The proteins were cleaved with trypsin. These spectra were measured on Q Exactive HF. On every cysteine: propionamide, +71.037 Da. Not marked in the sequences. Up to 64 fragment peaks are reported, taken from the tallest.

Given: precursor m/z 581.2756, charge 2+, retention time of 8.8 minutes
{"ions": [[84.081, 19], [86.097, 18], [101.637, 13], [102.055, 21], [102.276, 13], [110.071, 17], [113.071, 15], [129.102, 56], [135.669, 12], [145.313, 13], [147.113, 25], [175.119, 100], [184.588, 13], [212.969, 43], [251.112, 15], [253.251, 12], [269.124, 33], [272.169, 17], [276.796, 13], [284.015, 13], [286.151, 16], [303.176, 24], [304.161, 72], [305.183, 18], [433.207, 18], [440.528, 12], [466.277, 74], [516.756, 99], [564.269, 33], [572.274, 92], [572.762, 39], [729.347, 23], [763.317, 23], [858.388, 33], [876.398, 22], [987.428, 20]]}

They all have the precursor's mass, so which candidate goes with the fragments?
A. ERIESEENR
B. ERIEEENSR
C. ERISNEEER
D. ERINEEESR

C, namely ERISNEEER. Match counts for b and y ions: 6 for A, 6 for B, 10 for C and 6 for D.

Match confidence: very strong
Assigned peaks: 175.119: y1; 304.161: y2; 433.207: y3; 763.317: y6; 876.398: y7; 516.756: y8(2+); 286.151: b2; 729.347: b6; 858.388: b7; 987.428: b8; 269.124: b2-NH3; 102.055: a1; 572.274: p-H2O(2+); 572.762: p-NH3(2+); 86.097: imm(L/I)